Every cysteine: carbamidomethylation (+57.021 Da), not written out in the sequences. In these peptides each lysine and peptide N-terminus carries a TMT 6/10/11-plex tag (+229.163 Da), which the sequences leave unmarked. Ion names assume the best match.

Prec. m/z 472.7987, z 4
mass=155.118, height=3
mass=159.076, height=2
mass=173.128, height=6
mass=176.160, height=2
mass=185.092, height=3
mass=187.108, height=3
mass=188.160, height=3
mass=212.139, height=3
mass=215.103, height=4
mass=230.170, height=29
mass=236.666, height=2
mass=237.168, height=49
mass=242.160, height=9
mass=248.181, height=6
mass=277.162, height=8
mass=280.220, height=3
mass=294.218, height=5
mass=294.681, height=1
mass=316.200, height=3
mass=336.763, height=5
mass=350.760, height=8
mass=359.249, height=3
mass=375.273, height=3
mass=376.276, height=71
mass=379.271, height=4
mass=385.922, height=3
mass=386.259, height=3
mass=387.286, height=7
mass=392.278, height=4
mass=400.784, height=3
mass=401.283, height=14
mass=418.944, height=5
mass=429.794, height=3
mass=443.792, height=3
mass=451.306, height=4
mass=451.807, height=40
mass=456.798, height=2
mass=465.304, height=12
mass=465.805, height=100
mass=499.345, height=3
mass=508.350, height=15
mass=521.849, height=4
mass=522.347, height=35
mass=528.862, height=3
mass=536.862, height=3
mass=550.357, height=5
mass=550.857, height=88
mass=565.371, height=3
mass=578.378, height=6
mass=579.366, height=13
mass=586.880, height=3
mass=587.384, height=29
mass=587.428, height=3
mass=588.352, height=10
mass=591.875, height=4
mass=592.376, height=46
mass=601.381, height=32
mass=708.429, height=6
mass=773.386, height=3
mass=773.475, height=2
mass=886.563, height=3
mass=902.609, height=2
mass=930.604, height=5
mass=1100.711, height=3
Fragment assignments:
internal GT: 159.076
internal VD-CO: 187.108
internal VD: 215.103
whole tag: 230.170
y2^2: 237.168
b1^2: 294.218
y3^2: 294.681
b2^2: 350.760
y1-NH3: 359.249
y1: 376.276
b3-H2O^2: 392.278
b3^2: 401.283
b4-H2O^2: 456.798
b4^2: 465.805
b5^2: 522.347
b6^2: 550.857
b1: 587.428
y3: 588.352
b7-H2O^2: 592.376
b7^2: 601.381
b9^2: 708.429
a4: 902.609
b4: 930.604
b6: 1100.711
Proposed sequence: KLTELGTVDPK - firm, 99%
Calculated monoisotopic mass: 1887.1649 Da; Explained intensity: 69%; Cleavages seen: 10 of 10; Protein match: Ras GTPase-activating-like protein IQGAP1 (IQGAP1, P46940); Position in protein: 1465-1475; Measured neutral mass: 1887.166 Da; Order taken from the database: none

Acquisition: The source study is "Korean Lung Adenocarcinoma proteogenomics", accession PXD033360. The sample comes from Homo sapiens. Conditions of this sample: material: lung tissue; clinical group: never-smoker lung adenocarcinoma without EGFR or ALK alteration; extract: tryptic peptides, high-pH reversed-phase fraction, global proteome; fraction: 13. Proteolysis was carried out with trypsin. How were the spectra acquired? On Q Exactive, using HCD.